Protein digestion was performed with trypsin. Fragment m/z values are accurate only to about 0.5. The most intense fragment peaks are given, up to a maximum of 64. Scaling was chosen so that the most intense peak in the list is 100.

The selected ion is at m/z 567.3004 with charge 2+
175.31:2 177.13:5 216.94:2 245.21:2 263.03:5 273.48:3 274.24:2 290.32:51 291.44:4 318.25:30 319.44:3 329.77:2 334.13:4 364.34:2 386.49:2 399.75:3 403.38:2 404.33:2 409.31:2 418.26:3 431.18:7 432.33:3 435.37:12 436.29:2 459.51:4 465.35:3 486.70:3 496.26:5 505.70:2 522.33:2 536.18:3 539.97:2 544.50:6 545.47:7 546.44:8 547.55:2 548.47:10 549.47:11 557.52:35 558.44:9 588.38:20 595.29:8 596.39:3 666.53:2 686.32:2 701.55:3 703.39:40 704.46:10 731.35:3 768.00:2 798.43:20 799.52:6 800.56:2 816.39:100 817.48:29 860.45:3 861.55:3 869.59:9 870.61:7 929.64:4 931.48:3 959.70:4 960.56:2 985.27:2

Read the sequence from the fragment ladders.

The precursor m/z of 567.3004 at charge 2+ translates to a neutral mass of 1132.586 Da.

Stepping through the y ions from the C-terminus, beginning from water plus a proton (19.018):
y ion 588.38: +569.36 = a gap that this step does not resolve
y ion 703.39: +115.01 = D
y ion 816.39: +113.00 = L/I
y ion 929.64: +113.25 = L/I
From the final y ion to the full peptide (MH+): 203.95 = F with the terminal +57.02

b series from the N-terminal end, starting value H+ (1.007):
b2 318.25: +317.24 = a mass that would fit M + W
b3 431.18: +112.93 = L/I
b4 546.44: +115.26 = D
b6 731.35: +184.91 = a mass that would fit A + N, or G + K/Q
b7 860.45: +129.10 = E
b8 959.70: +99.25 = V
What is left from the last b ion to MH+ less water: 155.88 = R

Result: [+57.0215]-FLLD(184.91 Da)EVR, incomplete where a mass is shown. L = Leu or Ile.

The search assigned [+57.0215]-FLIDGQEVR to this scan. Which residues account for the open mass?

The gap of 184.91 is GQ, calculated 185.080.
The whole peptide comes to 1132.588 Da, against 1132.586 measured.

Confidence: 0.85
Labelled peaks: 588.38 (y5) | 703.39 (y6) | 816.39 (y7) | 929.64 (y8) | 465.35 (y8++) | 318.25 (b2) | 431.18 (b3) | 546.44 (b4) | 731.35 (b6) | 860.45 (b7) | 959.70 (b8) | 686.32 (y6-NH3) | 798.43 (y7-H2O) | 177.13 (a1) | 290.32 (a2) | 432.33 (b3 M+1) | 547.55 (b4 M+1) | 704.46 (y6 M+1) | 817.48 (y7 M+1) | 960.56 (b8 M+1)